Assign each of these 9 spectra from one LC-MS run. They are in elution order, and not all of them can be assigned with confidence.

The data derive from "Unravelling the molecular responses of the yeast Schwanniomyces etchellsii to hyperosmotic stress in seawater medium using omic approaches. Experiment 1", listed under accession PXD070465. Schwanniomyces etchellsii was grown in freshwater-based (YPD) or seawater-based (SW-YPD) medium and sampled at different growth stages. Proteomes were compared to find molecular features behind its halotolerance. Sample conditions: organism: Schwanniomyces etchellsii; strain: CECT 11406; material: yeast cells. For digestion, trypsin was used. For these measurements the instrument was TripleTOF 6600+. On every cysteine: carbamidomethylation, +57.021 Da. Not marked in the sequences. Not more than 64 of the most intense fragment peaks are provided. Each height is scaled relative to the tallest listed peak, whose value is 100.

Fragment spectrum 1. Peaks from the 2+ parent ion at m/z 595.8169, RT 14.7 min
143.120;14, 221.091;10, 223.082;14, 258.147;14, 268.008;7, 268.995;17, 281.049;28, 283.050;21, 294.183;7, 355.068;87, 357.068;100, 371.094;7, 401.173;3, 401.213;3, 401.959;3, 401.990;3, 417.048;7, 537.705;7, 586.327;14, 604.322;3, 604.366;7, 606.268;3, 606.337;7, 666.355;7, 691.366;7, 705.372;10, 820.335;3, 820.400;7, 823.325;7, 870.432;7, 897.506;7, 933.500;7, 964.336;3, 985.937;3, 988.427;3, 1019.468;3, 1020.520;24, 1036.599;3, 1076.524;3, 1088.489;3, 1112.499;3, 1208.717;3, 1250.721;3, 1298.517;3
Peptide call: AVSIESSIEQK - 99%
Assignments: 1020.520 -> y9 | 143.120 -> a2 | 258.147 -> b3 | 586.327 -> y5-H2O | 691.366 -> y6 | 820.400 -> y7 | 933.500 -> y8 | 604.322 -> y5

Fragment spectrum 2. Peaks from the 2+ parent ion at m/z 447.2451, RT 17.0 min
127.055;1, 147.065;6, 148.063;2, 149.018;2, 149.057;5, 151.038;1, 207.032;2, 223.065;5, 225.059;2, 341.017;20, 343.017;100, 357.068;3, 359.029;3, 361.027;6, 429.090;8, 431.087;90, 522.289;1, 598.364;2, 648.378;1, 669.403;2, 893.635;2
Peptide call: RQSLFDK - 60%
Assignments: 522.289 -> y4

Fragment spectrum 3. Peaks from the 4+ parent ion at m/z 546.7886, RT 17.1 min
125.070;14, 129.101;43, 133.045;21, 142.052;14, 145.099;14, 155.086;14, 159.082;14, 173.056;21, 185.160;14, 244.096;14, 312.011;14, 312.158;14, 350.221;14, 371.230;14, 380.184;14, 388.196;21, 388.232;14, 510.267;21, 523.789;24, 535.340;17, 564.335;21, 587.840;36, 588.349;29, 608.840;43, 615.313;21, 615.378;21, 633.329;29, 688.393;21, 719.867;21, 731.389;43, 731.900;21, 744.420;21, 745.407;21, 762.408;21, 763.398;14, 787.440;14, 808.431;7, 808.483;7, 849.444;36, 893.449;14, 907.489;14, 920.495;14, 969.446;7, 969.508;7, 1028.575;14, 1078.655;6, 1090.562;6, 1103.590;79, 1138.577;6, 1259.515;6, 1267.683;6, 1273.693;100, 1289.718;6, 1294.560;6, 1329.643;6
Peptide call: IVHNVCSTGIGVELNRYPR - 90%
Assignments: 1273.693 -> y11 | 1103.590 -> y9 | 608.840 -> y10²⁺ | 731.389 -> y13²⁺ | 523.789 -> y8²⁺ | 350.221 -> b3

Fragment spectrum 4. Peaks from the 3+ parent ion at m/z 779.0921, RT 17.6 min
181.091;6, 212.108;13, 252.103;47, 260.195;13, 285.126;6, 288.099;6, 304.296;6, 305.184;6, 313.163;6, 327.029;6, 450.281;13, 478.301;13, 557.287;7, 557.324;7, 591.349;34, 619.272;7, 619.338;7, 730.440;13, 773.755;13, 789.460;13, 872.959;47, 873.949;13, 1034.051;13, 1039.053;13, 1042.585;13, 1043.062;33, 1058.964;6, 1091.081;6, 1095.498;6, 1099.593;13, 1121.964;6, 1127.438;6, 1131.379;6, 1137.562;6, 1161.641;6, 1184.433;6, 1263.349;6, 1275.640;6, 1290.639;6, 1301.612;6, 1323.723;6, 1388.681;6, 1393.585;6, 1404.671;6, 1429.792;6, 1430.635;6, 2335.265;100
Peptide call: HNLLLPTVANSDSKDKINDLK - 90%
Assignments: 872.959 -> y16²⁺ | 591.349 -> b5 | 260.195 -> y2 | 730.440 -> y6 | 789.460 -> b7 | 1034.051 -> y19-NH3²⁺ | 1042.585 -> y19²⁺ | 1099.593 -> y20²⁺ | 1091.081 -> y20-NH3²⁺ | 1275.640 -> b12

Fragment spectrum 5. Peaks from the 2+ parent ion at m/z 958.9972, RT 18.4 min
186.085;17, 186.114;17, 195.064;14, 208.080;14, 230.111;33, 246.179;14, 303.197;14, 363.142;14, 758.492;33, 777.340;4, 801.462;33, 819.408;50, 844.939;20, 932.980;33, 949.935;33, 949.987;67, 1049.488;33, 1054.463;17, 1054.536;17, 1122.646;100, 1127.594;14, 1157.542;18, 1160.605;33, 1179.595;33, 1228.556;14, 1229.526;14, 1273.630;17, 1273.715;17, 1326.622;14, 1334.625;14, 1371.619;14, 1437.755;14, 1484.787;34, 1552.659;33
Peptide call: TQWIDYHQSKVDLVGK - 90%
Assignments: 949.987 -> p-H2O²⁺ | 1484.787 -> y13-NH3 | 230.111 -> b2 | 758.492 -> y7 | 1054.463 -> b8-H2O | 1273.715 -> y11 | 303.197 -> y3

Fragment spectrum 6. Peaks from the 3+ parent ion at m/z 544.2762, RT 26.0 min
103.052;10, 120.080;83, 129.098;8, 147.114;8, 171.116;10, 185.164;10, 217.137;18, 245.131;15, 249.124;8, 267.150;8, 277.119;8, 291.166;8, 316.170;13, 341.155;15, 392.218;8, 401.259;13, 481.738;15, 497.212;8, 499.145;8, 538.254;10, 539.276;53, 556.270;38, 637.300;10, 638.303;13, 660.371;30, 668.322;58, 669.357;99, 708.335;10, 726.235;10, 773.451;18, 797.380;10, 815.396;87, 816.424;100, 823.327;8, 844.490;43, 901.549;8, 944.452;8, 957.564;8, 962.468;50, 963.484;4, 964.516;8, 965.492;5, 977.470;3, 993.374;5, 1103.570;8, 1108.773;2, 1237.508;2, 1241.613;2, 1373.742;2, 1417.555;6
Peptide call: KPNESIFFEFTGSK - 99%
Assignments: 816.424 -> b7 | 669.357 -> b6 | 815.396 -> y7 | 120.080 -> imm(F) | 668.322 -> y6 | 539.276 -> y5 | 962.468 -> y8 | 556.270 -> b5 | 481.738 -> y8²⁺ | 538.254 -> b5-H2O | 637.300 -> y11-H2O²⁺ | 797.380 -> y7-H2O | 944.452 -> y8-H2O | 147.114 -> y1 | 249.124 -> int. FT | 277.119 -> int. FE | 291.166 -> y3 | 392.218 -> y4 | 963.484 -> b8

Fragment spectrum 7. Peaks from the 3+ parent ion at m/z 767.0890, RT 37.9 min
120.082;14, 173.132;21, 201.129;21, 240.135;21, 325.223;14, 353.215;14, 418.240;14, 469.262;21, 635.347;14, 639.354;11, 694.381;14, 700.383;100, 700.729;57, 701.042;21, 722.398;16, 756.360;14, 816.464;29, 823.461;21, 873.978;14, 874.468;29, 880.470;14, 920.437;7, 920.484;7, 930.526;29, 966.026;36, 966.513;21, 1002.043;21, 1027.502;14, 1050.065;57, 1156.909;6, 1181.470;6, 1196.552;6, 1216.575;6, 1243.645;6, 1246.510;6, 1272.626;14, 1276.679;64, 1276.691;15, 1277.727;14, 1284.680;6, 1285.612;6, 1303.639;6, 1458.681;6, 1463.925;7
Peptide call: SLPAAIDILEPLTKDSVDFVR - 90%
Assignments: 1050.065 -> y19²⁺ | 966.026 -> y17²⁺ | 816.464 -> y14²⁺ | 930.526 -> y16²⁺ | 173.132 -> a2 | 240.135 -> int. PAA | 722.398 -> y6 | 1276.691 -> y11 | 120.082 -> imm(F) | 635.347 -> y5 | 694.381 -> y12-H2O²⁺ | 873.978 -> y15²⁺

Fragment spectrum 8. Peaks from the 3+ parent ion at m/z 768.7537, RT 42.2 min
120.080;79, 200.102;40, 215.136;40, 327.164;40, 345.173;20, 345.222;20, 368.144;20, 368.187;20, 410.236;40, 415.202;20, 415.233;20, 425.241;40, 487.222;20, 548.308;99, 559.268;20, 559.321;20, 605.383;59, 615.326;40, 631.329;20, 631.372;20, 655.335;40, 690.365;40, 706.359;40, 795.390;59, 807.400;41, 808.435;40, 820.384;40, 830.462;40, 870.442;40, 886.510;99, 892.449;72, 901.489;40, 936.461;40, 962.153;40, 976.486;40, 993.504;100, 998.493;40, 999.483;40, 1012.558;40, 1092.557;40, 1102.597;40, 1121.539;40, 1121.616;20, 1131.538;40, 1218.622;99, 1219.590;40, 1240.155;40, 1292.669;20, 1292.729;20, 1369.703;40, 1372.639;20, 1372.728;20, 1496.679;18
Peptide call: TLTEGLGINLTVVDASDLFLGR - 90%
Assignments: 993.504 -> y9 | 120.080 -> imm(F) | 605.383 -> y5 | 215.136 -> b2 | 615.326 -> b6 | 808.435 -> y15-NH3²⁺ | 1012.558 -> b10 | 1092.557 -> y10 | 345.222 -> y3 | 1292.669 -> y12

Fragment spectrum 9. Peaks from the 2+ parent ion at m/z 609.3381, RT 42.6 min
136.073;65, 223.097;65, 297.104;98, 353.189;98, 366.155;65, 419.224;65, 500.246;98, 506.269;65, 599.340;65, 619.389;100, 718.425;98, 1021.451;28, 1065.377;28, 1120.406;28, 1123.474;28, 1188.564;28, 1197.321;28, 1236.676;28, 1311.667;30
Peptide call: [Gln->pyro-Glu]-QLQFVLSPFR - 90%
Assignments: 353.189 -> b3 | 500.246 -> b4 | 718.425 -> y6 | 506.269 -> y4